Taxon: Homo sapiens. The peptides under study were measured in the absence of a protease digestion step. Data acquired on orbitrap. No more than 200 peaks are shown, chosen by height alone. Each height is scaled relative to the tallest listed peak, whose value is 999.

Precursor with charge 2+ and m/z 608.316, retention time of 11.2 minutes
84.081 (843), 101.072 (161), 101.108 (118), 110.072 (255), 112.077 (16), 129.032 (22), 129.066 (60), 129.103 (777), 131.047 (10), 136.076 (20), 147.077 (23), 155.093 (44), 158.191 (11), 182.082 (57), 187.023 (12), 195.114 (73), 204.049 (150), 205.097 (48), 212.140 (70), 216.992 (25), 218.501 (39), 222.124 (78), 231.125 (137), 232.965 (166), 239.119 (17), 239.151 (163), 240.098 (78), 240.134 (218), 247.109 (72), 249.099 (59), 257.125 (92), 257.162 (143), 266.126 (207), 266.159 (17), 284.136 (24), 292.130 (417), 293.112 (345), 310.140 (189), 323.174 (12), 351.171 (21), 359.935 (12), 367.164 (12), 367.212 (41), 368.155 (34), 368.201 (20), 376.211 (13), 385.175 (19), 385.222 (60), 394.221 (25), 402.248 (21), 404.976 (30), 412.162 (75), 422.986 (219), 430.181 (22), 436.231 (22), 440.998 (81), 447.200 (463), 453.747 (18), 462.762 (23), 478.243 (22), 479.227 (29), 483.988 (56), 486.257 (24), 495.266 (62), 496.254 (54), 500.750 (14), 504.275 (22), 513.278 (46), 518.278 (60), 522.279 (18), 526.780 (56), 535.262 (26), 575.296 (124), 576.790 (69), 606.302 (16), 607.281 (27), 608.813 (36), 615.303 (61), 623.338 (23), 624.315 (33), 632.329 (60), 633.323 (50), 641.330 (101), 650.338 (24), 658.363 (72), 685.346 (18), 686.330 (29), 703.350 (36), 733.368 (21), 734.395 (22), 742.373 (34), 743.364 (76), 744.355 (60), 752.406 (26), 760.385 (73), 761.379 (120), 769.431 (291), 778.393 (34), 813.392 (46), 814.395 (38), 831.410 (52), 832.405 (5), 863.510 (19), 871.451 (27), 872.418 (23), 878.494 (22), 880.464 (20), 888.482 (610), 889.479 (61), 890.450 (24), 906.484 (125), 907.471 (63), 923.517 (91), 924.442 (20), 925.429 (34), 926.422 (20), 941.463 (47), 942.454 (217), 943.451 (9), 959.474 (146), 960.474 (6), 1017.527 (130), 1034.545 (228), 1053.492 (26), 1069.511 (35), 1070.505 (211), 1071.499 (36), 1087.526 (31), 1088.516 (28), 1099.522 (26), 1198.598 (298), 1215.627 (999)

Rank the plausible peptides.
KQQQQKHQY
Estimated confidence: 99%

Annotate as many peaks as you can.
1215.627 prec, 84.081 immonium K-NH3, 888.482 b7-H2O, 447.200 y3, 292.130 y2-H2O, 293.112 y2-NH3, 769.431 b6, 110.072 immonium H, 1034.545 b8, 240.134 b2-NH3, 942.454 y7-NH3, 1070.505 y8-NH3, 310.140 y2, 239.151 b2-H2O, 101.072 immonium Q, 959.474 y7, 257.162 b2, 1017.527 b8-NH3, 906.484 b7, 575.296 y4, 101.108 a1, 641.330 b5, 495.266 b4-H2O, 889.479 b7-H2O isotope, 385.222 b3, 182.082 y1, 496.254 b4-NH3, 831.410 y6, 513.278 b4, 367.212 b3-H2O, 703.350 y5, 624.315 b5-NH3, 1087.526 y8, 686.330 y5-NH3, 752.406 b6-NH3, 394.221 internal QKH, 623.338 b5-H2O, 878.494 a7, 136.076 immonium Y, 522.279 internal QQKH, 453.747 b7^2, 376.211 b6-H2O^2, 943.451 y7-NH3 isotope, 960.474 y7 isotope

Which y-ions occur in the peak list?
y1, y2, y3, y4, y5, y6, y7 and y8.

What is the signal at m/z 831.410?
m/z 831.410, ion y6, the last 6 residues (QQKHQY), charge 1+.

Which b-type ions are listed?
b2, b3, b4, b5, b6, b7 and b8.